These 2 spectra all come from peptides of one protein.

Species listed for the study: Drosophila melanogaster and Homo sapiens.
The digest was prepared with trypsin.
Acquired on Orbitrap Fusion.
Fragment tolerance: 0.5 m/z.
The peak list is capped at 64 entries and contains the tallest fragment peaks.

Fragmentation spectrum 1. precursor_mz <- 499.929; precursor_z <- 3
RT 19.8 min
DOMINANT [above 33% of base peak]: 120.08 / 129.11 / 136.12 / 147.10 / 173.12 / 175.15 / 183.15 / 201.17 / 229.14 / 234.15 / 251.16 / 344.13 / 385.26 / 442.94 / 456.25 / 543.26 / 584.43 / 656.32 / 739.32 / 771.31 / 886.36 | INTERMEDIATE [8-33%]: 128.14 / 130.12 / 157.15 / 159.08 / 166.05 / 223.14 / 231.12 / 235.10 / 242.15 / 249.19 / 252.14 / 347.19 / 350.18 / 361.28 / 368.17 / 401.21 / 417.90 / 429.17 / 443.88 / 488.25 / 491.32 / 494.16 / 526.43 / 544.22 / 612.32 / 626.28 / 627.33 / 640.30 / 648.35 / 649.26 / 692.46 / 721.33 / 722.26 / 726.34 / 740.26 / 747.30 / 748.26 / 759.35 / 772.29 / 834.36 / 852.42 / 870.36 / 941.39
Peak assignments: 147.10: y1, 640.30: y5, 739.32: y6, 870.36: y7, 941.39: y8, 201.17: b2, 429.17: b4, 759.35: b7, 129.11: y1-H2O, 242.15: y2-H2O, 183.15: b2-H2O, 173.12: a2, 401.21: a4, 740.26: y6 M+1
Peptide call: VTEVQAMVENHLK (confident, 99%)

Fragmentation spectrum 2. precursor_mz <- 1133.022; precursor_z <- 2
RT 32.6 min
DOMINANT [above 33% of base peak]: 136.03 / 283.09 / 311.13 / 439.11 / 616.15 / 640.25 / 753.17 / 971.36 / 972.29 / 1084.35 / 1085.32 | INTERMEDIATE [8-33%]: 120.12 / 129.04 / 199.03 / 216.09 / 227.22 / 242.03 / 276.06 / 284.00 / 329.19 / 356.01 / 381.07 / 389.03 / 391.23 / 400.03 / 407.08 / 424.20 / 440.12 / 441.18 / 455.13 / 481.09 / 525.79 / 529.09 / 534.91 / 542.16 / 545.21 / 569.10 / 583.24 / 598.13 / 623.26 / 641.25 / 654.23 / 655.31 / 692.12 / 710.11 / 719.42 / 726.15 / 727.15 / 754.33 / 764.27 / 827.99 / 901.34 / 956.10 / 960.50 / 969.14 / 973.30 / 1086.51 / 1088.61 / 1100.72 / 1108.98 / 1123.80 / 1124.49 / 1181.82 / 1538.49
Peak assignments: 424.20: y3, 753.17: y6, 971.36: y8, 1084.35: y9, 1538.49: y13, 311.13: b2, 439.11: b3, 583.24: b5, 727.15: b7, 129.04: y1-H2O, 407.08: y3-NH3, 710.11: b7-NH3, 283.09: a2, 623.26: b6-NH3 or y5-NH3, 640.25: y5 or b6, 1123.80: parent-H2O²⁺, 120.12: imm F, 440.12: b3 M+1, 754.33: y6 M+1, 1085.32: y9 M+1
Peptide call: YFQSGGSPEEVISMLSENYK (confident, 99%)

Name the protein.
Negative elongation factor D (TH1, Q24134, Drosophila melanogaster).

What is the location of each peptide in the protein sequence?
YFQSGGSPEEVISMLSENYK (57-76), VTEVQAMVENHLK (96-108).

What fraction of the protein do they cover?
Coverage by residue: 33 of 578 (6%).